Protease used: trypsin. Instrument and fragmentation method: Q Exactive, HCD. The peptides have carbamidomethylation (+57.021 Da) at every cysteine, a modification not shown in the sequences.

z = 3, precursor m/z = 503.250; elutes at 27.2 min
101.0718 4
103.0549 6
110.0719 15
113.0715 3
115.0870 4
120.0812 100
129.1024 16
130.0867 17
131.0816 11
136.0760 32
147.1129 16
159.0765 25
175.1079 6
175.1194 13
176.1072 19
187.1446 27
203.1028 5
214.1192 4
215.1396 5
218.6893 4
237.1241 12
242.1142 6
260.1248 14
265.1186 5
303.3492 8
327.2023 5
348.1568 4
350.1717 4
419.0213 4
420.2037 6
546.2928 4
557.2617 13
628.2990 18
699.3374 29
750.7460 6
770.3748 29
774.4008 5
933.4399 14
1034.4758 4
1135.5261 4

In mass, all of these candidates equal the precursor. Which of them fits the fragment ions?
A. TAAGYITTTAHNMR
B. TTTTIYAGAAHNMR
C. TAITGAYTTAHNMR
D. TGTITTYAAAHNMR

Final answer: D, TGTITTYAAAHNMR. For the b and y ions, the match counts are 4 for A, 7 for B, 4 for C and 12 for D.

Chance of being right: 99%
Assigned peaks:
175.1194	y1
420.2037	y3
557.2617	y4
628.2990	y5
699.3374	y6
350.1717	y6^2
770.3748	y7
933.4399	y8
1034.4758	y9
1135.5261	y10
159.0765	b2
260.1248	b3
242.1142	b3-18
131.0816	a2
175.1079	int TT-28
187.1446	int TI-28
203.1028	int TT
214.1192	int AAA
215.1396	int TI
237.1241	int TY-28
265.1186	int TY
110.0719	H immonium
136.0760	Y immonium